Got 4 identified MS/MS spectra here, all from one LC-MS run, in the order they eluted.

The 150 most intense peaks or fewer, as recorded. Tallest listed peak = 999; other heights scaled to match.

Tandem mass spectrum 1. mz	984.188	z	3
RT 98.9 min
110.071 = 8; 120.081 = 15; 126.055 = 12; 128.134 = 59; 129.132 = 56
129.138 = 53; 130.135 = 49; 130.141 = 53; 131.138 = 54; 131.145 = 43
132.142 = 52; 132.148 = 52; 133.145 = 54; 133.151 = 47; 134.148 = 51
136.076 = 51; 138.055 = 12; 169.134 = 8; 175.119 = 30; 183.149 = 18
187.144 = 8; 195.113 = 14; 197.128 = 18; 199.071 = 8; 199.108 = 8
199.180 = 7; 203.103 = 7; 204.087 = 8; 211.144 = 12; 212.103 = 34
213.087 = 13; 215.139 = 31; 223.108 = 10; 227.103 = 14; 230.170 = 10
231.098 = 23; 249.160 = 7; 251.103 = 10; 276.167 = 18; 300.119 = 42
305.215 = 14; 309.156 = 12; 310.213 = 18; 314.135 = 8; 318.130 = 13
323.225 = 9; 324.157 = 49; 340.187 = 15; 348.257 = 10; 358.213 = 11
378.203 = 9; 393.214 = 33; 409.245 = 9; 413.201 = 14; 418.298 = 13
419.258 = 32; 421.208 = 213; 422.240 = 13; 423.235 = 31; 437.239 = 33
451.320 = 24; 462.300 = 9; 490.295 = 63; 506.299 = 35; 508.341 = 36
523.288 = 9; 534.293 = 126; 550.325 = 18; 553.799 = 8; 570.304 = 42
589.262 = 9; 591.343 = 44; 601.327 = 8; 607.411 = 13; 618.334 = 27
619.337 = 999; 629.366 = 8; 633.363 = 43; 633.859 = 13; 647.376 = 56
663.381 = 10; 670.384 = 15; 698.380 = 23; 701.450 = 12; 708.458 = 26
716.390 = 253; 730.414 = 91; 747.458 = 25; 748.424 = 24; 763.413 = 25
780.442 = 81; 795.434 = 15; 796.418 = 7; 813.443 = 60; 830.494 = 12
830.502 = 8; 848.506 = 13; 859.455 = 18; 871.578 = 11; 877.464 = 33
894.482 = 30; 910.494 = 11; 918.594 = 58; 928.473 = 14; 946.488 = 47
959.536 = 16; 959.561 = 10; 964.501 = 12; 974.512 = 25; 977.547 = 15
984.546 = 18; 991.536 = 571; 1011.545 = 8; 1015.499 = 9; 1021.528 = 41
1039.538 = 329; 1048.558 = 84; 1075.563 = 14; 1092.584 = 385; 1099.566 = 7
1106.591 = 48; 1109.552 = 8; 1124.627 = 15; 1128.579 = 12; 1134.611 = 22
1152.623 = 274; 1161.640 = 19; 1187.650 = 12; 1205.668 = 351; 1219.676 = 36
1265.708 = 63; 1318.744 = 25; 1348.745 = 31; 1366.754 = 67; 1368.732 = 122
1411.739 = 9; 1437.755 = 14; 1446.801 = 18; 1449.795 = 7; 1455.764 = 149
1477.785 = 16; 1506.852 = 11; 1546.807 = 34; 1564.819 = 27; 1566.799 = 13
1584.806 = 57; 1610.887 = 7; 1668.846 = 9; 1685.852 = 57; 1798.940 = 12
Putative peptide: (+304.21)-NAEPPPELLTESYITPNPIFFTR
Probability correct: 0.99
Mods: a TMTpro tag on the N-terminus
Molecular formula: C131[13C]7H209N29[15N]2O40
Theoretical neutral mass: 2949.5449 Da
Cleavages seen: 21 of 22
Source protein: Sulfite oxidase, mitochondrial (Suox, Q07116)
Measured neutral mass: 2949.542 Da
Specificity: one end was not made by the enzyme
Ions assigned:
175.119: y1
276.167: y2
423.235: y3
570.304: y4
780.442: y6
894.482: y7
991.536: y8
1092.584: y9
1205.668: y10
1368.732: y11
1455.764: y12
1584.806: y13
1685.852: y14
1798.940: y15
419.258: b1
490.295: b2
619.337: b3
716.390: b4
813.443: b5
910.494: b6
1039.538: b7
1152.623: b8
1265.708: b9
1366.754: b10
763.413: y6-NH3
877.464: y7-NH3
974.512: y8-NH3
1075.563: y9-NH3
1187.650: y10-H2O
1437.755: y12-H2O
1566.799: y13-H2O
601.327: b3-H2O
698.380: b4-H2O
795.434: b5-H2O
796.418: b5-NH3
1021.528: b7-H2O
1134.611: b8-H2O
1348.745: b10-H2O
1477.785: b11-H2O
1564.819: b12-H2O
462.300: a2
591.343: a3
1011.545: a7
1124.627: a8
183.149: int. PI-CO
187.144: int. LT-CO
195.113: int. PP
197.128: int. LT-H2O
199.108: int. TP
203.103: int. TE-CO
211.144: int. PI
212.103: int. PN
213.087: int. TE-H2O
215.139: int. LT
223.108: int. SY-CO
227.103: int. EP
231.098: int. TE
251.103: int. SY
300.119: int. TES-H2O
309.156: int. PNP
318.130: int. TES
324.157: int. EPP
340.187: int. PEL
358.213: int. PIF
378.203: int. YIT
421.208: int. EPPP
422.240: int. PNPI
437.239: int. PPEL
534.293: int. PPPEL
550.325: int. PPELL
647.376: int. PPPELL
120.081: imm F
136.076: imm Y
305.215: tag ion
128.134: reporter ion
129.132: reporter ion
129.138: reporter ion
130.135: reporter ion
130.141: reporter ion
131.138: reporter ion
131.145: reporter ion
132.142: reporter ion
132.148: reporter ion
133.145: reporter ion
133.151: reporter ion
134.148: reporter ion

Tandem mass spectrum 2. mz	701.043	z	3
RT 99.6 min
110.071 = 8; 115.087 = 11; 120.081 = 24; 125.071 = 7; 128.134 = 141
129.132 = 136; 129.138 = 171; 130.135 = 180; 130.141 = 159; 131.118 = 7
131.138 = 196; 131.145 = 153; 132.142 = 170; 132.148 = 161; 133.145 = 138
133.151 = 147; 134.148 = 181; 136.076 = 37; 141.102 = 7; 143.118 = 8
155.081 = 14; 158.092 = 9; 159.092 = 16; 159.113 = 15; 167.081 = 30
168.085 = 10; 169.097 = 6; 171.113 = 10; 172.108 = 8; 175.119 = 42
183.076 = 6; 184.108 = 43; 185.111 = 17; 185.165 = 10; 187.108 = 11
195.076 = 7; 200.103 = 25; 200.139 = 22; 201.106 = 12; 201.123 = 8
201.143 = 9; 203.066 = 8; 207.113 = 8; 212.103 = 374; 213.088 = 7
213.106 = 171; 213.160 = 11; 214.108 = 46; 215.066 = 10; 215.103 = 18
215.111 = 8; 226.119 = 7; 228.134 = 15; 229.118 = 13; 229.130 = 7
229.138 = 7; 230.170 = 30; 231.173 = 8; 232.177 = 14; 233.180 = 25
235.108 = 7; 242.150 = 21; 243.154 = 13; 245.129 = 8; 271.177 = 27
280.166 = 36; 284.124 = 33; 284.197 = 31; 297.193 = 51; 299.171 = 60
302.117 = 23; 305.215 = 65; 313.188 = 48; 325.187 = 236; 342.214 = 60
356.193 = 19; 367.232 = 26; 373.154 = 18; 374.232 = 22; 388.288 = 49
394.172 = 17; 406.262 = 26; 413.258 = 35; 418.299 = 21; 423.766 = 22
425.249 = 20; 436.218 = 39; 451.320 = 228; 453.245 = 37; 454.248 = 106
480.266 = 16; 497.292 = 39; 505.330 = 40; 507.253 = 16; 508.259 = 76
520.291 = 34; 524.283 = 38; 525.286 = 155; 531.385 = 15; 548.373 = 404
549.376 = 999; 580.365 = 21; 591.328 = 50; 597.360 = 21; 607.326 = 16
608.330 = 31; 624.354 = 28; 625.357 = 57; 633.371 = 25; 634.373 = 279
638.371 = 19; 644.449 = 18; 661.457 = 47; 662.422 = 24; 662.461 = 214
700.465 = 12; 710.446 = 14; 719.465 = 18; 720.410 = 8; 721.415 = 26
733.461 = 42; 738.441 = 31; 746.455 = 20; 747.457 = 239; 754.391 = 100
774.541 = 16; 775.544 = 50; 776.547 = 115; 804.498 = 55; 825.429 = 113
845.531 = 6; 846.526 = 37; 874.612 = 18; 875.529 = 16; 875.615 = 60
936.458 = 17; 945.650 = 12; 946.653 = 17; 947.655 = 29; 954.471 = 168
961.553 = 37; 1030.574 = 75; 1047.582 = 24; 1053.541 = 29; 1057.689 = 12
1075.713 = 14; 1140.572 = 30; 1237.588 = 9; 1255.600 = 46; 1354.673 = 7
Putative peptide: (+304.21)-TVEIVDSVEAYATMLR
Probability correct: 0.99
Mods: a TMTpro tag on the N-terminus
Molecular formula: C86[13C]7H154N20[15N]2O30S
Theoretical neutral mass: 2100.1097 Da
Cleavages seen: 13 of 15
Source protein: Phosphoglucomutase-1 (Pgm1, P38652)
Measured neutral mass: 2100.107 Da
Specificity: one end was not made by the enzyme
Ions assigned:
175.119: y1
520.291: y4
591.328: y5
754.391: y6
825.429: y7
954.471: y8
1053.541: y9
1140.572: y10
1255.600: y11
1354.673: y12
406.262: b1
505.330: b2
634.373: b3
747.457: b4
846.526: b5
961.553: b6
158.092: y1-NH3
271.177: y2-NH3
936.458: y8-H2O
1237.588: y11-H2O
1030.574: b7-H2O
719.465: a4
136.076: imm Y
305.215: tag ion
128.134: reporter ion
129.132: reporter ion
129.138: reporter ion
130.135: reporter ion
130.141: reporter ion
131.138: reporter ion
131.145: reporter ion
132.142: reporter ion
132.148: reporter ion
133.145: reporter ion
133.151: reporter ion
134.148: reporter ion

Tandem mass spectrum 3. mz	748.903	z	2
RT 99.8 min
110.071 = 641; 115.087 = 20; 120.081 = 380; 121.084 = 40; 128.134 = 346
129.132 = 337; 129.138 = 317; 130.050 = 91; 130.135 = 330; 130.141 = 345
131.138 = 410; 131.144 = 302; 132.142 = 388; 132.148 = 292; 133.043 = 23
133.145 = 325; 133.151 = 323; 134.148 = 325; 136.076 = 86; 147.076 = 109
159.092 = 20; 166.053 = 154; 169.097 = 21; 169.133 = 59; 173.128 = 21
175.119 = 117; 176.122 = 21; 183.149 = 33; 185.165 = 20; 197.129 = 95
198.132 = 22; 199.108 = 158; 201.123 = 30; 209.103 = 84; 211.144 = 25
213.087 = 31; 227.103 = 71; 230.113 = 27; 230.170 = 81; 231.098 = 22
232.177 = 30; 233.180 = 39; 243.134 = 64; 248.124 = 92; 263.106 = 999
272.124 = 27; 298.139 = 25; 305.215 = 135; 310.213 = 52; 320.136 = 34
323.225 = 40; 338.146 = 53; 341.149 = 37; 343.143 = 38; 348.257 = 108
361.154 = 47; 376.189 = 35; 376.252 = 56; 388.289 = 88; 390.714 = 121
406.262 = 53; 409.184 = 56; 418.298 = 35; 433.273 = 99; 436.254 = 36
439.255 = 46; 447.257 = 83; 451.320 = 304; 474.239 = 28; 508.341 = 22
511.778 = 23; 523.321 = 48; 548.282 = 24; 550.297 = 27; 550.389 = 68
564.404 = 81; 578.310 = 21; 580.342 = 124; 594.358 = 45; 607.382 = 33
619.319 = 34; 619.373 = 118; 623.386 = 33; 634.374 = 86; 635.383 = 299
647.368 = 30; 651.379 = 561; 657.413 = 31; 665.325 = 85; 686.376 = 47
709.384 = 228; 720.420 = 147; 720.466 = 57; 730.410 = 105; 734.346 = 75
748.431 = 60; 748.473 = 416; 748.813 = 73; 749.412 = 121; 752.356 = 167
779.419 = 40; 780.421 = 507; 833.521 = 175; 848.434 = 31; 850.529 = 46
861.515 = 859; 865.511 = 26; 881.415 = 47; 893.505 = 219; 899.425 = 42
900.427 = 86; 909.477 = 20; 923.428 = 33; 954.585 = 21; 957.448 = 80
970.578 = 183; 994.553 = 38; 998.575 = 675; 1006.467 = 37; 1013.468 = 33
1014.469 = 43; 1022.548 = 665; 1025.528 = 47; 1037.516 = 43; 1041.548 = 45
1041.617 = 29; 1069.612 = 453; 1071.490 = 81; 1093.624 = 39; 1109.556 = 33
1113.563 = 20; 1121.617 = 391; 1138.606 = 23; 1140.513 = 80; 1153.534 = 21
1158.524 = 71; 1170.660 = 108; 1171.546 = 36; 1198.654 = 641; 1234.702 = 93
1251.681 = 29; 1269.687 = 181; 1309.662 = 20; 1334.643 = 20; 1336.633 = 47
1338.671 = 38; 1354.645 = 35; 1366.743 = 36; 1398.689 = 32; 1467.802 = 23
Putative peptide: (+304.21)-AFADALEVIPM(+15.99)
Probability correct: 0.95
Mods: a TMTpro tag on the N-terminus and oxidation on M11
Molecular formula: C62[13C]7H110N12[15N]2O20S
Theoretical neutral mass: 1495.7917 Da
Cleavages seen: 10 of 10
Source protein: T-complex protein 1 subunit epsilon (Cct5, Q68FQ0)
Measured neutral mass: 1495.791 Da
Specificity: one end was not made by the enzyme
Ions assigned:
166.053: y1
263.106: y2
376.189: y3
376.252: b1
523.321: b2
594.358: b3
709.384: b4
780.421: b5
893.505: b6
1022.548: b7
1121.617: b8
1234.702: b9
199.108: y2-CH4SO
348.257: a1
865.511: a6
994.553: a7
1093.624: a8
310.213: int. VIP
439.255: int. EVIP
120.081: imm F
305.215: tag ion
128.134: reporter ion
129.132: reporter ion
129.138: reporter ion
130.135: reporter ion
130.141: reporter ion
131.138: reporter ion
131.144: reporter ion
132.142: reporter ion
132.148: reporter ion
133.145: reporter ion
133.151: reporter ion
134.148: reporter ion
121.084: imm F iso1

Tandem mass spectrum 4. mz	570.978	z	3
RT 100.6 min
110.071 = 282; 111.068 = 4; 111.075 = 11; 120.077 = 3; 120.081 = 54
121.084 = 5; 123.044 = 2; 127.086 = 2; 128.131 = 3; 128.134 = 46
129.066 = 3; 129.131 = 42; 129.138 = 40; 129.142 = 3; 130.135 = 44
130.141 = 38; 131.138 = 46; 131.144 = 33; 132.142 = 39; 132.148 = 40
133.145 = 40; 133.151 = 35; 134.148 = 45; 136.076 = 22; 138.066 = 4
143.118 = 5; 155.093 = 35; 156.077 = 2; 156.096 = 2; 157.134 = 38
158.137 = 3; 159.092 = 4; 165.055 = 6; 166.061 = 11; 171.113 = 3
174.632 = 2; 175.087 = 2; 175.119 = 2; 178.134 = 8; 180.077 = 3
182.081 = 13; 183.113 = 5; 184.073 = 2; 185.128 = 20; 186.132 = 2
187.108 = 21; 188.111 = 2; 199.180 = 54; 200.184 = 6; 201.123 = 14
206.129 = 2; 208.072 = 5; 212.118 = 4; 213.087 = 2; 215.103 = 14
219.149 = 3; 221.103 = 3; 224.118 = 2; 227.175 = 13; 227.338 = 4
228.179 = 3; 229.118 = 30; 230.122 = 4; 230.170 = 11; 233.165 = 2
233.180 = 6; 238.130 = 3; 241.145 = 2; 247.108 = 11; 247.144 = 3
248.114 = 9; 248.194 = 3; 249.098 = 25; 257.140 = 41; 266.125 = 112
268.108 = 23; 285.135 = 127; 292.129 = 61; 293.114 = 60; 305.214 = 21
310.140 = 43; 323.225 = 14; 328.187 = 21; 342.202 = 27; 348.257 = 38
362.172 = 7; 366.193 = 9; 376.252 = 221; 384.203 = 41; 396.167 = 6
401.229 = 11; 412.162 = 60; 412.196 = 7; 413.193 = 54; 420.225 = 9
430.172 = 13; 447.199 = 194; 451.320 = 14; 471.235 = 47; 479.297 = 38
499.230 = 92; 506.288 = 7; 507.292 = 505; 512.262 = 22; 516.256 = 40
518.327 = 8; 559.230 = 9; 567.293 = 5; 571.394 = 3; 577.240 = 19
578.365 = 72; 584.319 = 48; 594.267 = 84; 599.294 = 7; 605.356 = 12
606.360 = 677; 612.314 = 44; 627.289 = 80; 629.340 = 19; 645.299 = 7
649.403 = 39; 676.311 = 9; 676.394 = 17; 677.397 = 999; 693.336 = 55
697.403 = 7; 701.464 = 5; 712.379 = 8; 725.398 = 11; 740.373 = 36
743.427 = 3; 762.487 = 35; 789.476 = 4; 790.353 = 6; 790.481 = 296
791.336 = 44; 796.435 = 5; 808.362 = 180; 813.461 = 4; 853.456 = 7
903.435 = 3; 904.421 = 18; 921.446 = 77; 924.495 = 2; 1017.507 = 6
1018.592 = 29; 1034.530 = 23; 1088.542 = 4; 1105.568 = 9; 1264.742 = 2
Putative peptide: (+304.21)-AMVALIDVFHQY
Probability correct: 0.99
Mods: a TMTpro tag on the N-terminus
Molecular formula: C74[13C]7H124N16[15N]2O20S
Theoretical neutral mass: 1709.9136 Da
Cleavages seen: 11 of 11
Source protein: Protein S100-B (S100b, P04631)
Measured neutral mass: 1709.912 Da
Specificity: one end was not made by the enzyme
Ions assigned:
182.081: y1
310.140: y2
447.199: y3
594.267: y4
693.336: y5
808.362: y6
921.446: y7
1034.530: y8
1105.568: y9
376.252: b1
507.292: b2
606.360: b3
677.397: b4
790.481: b5
1018.592: b7
292.129: y2-H2O
293.114: y2-NH3
430.172: y3-NH3
577.240: y4-NH3
676.311: y5-NH3
790.353: y6-H2O
791.336: y6-NH3
903.435: y7-H2O
904.421: y7-NH3
1017.507: y8-NH3
1088.542: y9-NH3
348.257: a1
479.297: a2
578.365: a3
649.403: a4
762.487: a5
143.118: int. VA-CO
157.134: int. AL-CO
171.113: int. VA
185.128: int. AL
187.108: int. DV-CO
199.180: int. LI-CO
201.123: int. ID-CO
215.103: int. DV
219.149: int. VF-CO
227.175: int. LI
229.118: int. ID
238.130: int. HQ-CO
247.144: int. VF
257.140: int. FH-CO
266.125: int. HQ
285.135: int. FH
328.187: int. IDV
342.202: int. LID
362.172: int. DVF
384.203: int. VFH
413.193: int. FHQ
499.230: int. DVFH
512.262: int. VFHQ
110.071: imm H
120.081: imm F
136.076: imm Y
305.214: tag ion
128.131: reporter ion
128.134: reporter ion
129.131: reporter ion
129.138: reporter ion
129.142: reporter ion
130.135: reporter ion
130.141: reporter ion
131.138: reporter ion
131.144: reporter ion
132.142: reporter ion
132.148: reporter ion
133.145: reporter ion
133.151: reporter ion
134.148: reporter ion
111.075: imm H iso1
121.084: imm F iso1
158.137: int. AL-CO iso1
186.132: int. AL iso1
188.111: int. DV-CO iso1
200.184: int. LI-CO iso1
228.179: int. LI iso1
230.122: int. ID iso1

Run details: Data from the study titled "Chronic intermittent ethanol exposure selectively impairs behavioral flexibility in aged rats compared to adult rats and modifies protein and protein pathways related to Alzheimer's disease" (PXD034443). Source species: Rattus norvegicus. Proteins were cut into peptides with trypsin. The peptides were measured on Q Exactive HF.